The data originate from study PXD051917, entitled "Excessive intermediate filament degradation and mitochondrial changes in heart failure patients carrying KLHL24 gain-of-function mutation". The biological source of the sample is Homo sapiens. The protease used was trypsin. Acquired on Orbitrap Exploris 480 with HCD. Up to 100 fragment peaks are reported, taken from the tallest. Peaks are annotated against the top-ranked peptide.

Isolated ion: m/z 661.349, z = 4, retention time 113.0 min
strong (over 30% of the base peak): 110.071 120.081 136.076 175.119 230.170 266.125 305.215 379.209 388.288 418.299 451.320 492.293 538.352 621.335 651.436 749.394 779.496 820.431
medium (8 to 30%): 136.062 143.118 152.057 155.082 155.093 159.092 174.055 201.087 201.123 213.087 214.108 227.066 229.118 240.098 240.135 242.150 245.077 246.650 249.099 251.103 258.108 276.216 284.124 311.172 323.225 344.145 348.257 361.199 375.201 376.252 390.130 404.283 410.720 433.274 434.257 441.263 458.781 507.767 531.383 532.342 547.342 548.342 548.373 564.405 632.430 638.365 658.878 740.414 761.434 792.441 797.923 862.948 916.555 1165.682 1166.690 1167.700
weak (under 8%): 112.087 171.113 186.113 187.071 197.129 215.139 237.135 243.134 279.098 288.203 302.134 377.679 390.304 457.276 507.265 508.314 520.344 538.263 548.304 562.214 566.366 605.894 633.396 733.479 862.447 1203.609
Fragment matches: 451.320 -> y1 +K[TMTpro]; 538.352 -> y2 +S; 651.436 -> y3 +L; 779.496 -> y4 +Q; 916.555 -> y5 +H; 458.781 -> y5^2; 508.314 -> y6^2 +V; 658.878 -> y9^2 +AET; 740.414 -> y10^2 +Y; 797.923 -> y11^2 +D; 862.447 -> y12^2 +E; 266.125 -> b2 +HQ; 379.209 -> b3 +I; 492.293 -> b4 +L; 246.650 -> b4^2; 621.335 -> b5 +E; 311.172 -> b5^2; 749.394 -> b6 +Q; 375.201 -> b6^2; 820.431 -> b7 +A; 410.720 -> b7^2; 520.344 -> y2-H2O; 249.099 -> b2-NH3; 361.199 -> b3-H2O; 792.441 -> a7; 143.118 -> internal AV-CO; 171.113 -> internal AV; 201.087 -> internal AE; 201.123 -> internal TV; 215.139 -> internal LE-CO; 227.066 -> internal ED-H2O; 229.118 -> internal VE; 237.135 -> internal VH; 240.098 -> internal EQ-H2O; 242.150 -> internal QI; 243.134 -> internal LE; 245.077 -> internal ED; 251.103 -> internal DY-CO; 258.108 -> internal EQ; 279.098 -> internal DY; 284.124 -> internal AET-H2O; 302.134 -> internal AET; 344.145 -> internal VED; 110.071 -> imm(H); 136.076 -> imm(Y); 305.215 -> cleaved tag; 862.948 -> y12^2+i
Sequence: HQILEQAVEDYAETVHQLSK[TMTpro], 0.99
Chemical formula: C110[13C]7H185N29[15N]2O38 | Calculated monoisotopic mass: 2641.3672 Da | Share of listed intensity explained: 62% | Bonds covered: 16 of 19 | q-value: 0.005 | Measured neutral mass: 2641.367 Da